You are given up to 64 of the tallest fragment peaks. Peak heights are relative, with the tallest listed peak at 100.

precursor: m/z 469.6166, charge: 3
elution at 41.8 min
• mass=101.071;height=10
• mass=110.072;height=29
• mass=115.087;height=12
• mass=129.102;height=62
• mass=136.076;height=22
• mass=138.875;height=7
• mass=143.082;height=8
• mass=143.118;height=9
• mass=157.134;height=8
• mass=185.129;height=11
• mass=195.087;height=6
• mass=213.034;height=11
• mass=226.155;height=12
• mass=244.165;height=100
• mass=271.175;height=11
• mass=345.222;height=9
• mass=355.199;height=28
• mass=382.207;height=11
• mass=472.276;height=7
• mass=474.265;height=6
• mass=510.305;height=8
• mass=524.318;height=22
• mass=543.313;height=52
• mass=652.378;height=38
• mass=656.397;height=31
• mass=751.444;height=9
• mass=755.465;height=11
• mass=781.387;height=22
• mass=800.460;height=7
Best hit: AAKPGVQVIAVEPK, very high, 99%
Chemical formula: C64H111N17O18
Error: -0.9 ppm
Matched intensity: 76%
Bonds covered: 8 of 13
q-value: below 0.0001
Precursor neutral mass: 1405.828 Da
Identified fragments: imm(Q) at 101.071, a2 at 115.087, y1-18 at 129.102, b2 at 143.082, internal-IA-28 at 157.134, internal-IA at 185.129, y2-18 at 226.155, y2 at 244.165, b3 at 271.175, y3-18 at 355.199, internal-PGVQ at 382.207, y4 at 472.276, b6 at 524.318, y5 at 543.313, b7 at 652.378, y6 at 656.397, b8 at 751.444, y7 at 755.465

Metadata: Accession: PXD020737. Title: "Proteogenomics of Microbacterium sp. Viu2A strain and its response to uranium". organism=Microbacterium sp. Sample details: strain: Viu2A. Protein digestion was performed with trypsin. The instrument in this experiment was Q Exactive HF.